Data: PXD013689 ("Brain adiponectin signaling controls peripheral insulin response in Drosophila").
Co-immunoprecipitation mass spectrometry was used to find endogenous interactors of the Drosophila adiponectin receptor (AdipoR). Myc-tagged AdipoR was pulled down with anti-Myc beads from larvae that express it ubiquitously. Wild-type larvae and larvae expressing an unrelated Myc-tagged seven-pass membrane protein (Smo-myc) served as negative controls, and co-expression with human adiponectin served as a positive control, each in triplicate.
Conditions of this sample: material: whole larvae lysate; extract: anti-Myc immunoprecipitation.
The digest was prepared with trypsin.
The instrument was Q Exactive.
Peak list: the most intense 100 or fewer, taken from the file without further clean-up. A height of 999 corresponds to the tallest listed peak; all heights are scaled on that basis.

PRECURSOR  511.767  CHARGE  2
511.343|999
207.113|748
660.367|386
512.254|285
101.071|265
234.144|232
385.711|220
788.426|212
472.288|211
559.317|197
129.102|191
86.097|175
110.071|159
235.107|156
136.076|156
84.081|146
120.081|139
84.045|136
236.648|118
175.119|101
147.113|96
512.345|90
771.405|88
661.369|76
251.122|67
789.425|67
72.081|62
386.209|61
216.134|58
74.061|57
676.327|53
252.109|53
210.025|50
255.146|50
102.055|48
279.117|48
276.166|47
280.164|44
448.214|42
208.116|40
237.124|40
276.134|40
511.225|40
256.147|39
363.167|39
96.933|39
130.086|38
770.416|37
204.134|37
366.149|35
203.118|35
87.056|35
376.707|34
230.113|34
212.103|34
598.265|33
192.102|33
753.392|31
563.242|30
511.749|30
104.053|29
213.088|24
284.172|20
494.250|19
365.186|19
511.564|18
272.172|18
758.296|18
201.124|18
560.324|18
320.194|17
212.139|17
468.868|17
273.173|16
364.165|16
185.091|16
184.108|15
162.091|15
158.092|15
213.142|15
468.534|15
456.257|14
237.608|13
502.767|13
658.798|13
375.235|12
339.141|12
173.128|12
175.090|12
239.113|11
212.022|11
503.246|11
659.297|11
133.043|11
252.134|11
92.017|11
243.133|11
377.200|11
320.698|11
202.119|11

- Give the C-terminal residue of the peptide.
  Arginine, i.e. R.

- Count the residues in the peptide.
  Residue count: 9.

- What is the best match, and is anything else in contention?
  SFQTSPVTR
Match confidence: 0.99

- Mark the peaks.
  175.119 is y1, 276.166 is y2, 375.235 is y3, 472.288 is y4, 236.648 is y4(2+), 559.317 is y5, 280.164 is y5(2+), 660.367 is y6, 788.426 is y7, 235.107 is b2, 363.167 is b3, 158.092 is y1-NH3, 770.416 is y7-H2O, 771.405 is y7-NH3, 385.711 is y7-H2O(2+), 207.113 is a2, 502.767 is precursor-H2O(2+), 173.128 is internal VT-CO, 185.091 is internal SP, 201.124 is internal VT, 202.119 is internal QT-CO, 212.103 is internal QT-H2O, 230.113 is internal QT, 276.134 is internal FQ, 72.081 is imm. V, 74.061 is imm. T, 84.045 is imm. Q-NH3, 101.071 is imm. Q, 120.081 is imm. F, 208.116 is a2+i, 386.209 is y7-H2O(2+)+i, 560.324 is y5+i, 661.369 is y6+i, 789.425 is y7+i

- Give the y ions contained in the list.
  y1, y2, y3, y4, y5, y6 and y7.

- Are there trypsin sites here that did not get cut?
  No, none.

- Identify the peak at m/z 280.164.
  For m/z 280.164, the assignment is y5(2+): the last 5 residues (SPVTR), charge 2+.